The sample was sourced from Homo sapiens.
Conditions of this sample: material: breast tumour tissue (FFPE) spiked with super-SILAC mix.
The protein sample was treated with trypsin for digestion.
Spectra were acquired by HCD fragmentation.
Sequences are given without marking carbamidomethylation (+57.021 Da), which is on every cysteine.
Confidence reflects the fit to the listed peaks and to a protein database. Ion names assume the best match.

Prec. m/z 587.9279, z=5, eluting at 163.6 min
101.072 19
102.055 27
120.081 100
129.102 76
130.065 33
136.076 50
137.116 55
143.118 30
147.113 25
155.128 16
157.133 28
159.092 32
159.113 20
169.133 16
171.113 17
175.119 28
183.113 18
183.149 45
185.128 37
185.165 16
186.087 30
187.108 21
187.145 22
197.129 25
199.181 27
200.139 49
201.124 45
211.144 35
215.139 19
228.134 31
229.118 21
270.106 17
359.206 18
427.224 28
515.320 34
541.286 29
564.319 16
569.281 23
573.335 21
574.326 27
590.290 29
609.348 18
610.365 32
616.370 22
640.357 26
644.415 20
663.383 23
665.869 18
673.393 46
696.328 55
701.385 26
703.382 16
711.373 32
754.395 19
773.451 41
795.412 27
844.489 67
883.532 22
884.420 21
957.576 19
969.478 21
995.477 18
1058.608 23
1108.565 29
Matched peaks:
147.113 y1 +K
644.415 y5
773.451 y6 +E
844.489 y7 +A
957.576 y8 +L
1058.608 y9 +T
573.335 y10²⁺ +S
665.869 y12²⁺ +NA
701.385 y13²⁺ +A
427.224 b5
696.328 b8 +PGD
795.412 b9 +V
995.477 b11 +EA
1108.565 b12 +I
711.373 b15²⁺ +KNA
129.102 y1-H2O
200.139 y3-NH3²⁺
564.319 y10-H2O²⁺
270.106 int PGD
102.055 E immonium
Best candidate: KGGPSPGDVEAIKNAIANASTLAEVERLK (very high)
Modified residues: none
Elemental formula: C126H215N37O43
Calculated monoisotopic mass: 2934.5774 Da
Mass error: +8.7 ppm
Explained intensity: 34%
Bond coverage: 15 of 28
From protein: U2 small nuclear ribonucleoprotein A' (SNRPA1, P09661)
Protein positions: 193-221
Organism: Homo sapiens
Neutral mass: 2934.603 Da
Order not shown by the fragments: K1-S5, P6-D8, E10-A11, K13-A15, N18-A19, V25-L28